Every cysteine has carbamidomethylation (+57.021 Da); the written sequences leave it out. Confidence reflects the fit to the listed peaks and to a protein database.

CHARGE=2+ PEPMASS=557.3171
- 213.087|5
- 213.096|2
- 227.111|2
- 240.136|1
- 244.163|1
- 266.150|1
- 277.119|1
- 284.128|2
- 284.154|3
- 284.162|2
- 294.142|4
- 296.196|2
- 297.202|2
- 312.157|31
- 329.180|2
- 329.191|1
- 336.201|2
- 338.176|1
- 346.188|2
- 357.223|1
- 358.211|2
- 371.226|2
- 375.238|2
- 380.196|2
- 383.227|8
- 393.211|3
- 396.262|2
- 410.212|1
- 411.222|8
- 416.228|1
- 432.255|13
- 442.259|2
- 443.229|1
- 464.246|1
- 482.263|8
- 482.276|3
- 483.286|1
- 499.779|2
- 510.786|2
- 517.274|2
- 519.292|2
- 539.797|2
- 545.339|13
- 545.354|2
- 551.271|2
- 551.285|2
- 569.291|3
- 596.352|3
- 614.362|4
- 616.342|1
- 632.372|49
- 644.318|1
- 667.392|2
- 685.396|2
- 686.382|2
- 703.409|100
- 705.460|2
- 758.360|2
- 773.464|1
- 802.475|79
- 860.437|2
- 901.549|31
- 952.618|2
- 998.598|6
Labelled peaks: b2 at 213.087, a3 at 284.162, b3-H2O at 294.142, internal PVV at 296.196, b3 at 312.157, internal ASIG at 329.180, y3-H2O at 357.223, y3-NH3 at 358.211, internal VASI at 371.226, y3 at 375.238, a4 at 383.227, b4-H2O at 393.211, b4 at 411.222, y4 at 432.255, b5-H2O at 464.246, b5 at 482.263, y5 at 545.339, b6-H2O at 551.285, b6 at 569.291, y6-H2O at 614.362, y6 at 632.372, y7-H2O at 685.396, y7-NH3 at 686.382, y7 at 703.409, y8 at 802.475, y9 at 901.549, y10 at 998.598
Proposed sequence: DPVVASIGLSR - high
Modified residues: none; Calculated monoisotopic mass: 1112.6190 Da; Matched intensity: 86%; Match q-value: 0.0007; Protein's organism: Caulobacter vibrioides

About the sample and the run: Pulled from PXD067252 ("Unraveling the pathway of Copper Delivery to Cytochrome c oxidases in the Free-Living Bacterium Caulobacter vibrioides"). Sample species: Caulobacter vibrioides NA1000. Sample details: strain: NA1000; material: whole cells. The sample was digested using trypsin. MS/MS acquired on timsTOF Pro.